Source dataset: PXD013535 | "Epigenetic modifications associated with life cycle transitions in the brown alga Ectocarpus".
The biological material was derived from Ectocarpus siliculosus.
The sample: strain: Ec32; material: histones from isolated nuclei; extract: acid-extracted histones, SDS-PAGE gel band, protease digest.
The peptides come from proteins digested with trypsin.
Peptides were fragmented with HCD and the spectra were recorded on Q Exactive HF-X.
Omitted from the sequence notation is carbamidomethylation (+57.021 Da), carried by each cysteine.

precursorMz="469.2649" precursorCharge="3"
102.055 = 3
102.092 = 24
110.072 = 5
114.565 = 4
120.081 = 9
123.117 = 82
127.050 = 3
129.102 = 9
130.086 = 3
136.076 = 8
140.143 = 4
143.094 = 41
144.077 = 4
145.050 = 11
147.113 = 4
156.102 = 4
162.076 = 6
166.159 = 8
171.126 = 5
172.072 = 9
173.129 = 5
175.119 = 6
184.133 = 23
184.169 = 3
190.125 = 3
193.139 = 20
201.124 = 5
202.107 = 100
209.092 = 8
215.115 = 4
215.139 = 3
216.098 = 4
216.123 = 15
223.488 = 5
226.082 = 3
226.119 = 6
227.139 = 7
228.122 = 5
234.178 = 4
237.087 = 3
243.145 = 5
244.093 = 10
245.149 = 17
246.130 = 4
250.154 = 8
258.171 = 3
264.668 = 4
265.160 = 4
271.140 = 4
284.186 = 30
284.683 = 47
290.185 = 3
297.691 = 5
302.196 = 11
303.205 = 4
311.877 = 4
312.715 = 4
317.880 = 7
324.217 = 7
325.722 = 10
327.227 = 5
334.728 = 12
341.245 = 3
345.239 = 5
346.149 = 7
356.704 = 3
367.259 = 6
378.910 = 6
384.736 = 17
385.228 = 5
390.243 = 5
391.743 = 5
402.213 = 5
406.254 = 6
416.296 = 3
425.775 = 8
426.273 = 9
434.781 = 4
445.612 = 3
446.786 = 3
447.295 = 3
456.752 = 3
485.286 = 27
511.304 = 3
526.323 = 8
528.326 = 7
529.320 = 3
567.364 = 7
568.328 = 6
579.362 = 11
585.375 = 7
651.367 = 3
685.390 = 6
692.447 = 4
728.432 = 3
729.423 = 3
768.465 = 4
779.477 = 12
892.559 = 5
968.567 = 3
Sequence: NGVNELSIYLRK
Conf.: high, 90%
Error: +0.3 ppm; Share of listed intensity explained: 11%; Backbone bonds with an ion: 9 of 11; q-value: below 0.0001; Protein match: 60S ribosomal protein L21 (Esi_0015_0162, D8LFN3)
Matched peaks: [(147.113, "y1"), (416.296, "y3"), (579.362, "y4"), (290.185, "y4(2+)"), (692.447, "y5"), (779.477, "y6"), (390.243, "y6(2+)"), (892.559, "y7"), (446.786, "y7(2+)"), (511.304, "y8(2+)"), (568.328, "y9(2+)"), (172.072, "b2"), (271.140, "b3"), (129.102, "y1-H2O"), (130.086, "y1-NH3"), (144.077, "a2"), (243.145, "a3"), (102.055, "immonium E"), (136.076, "immonium Y")]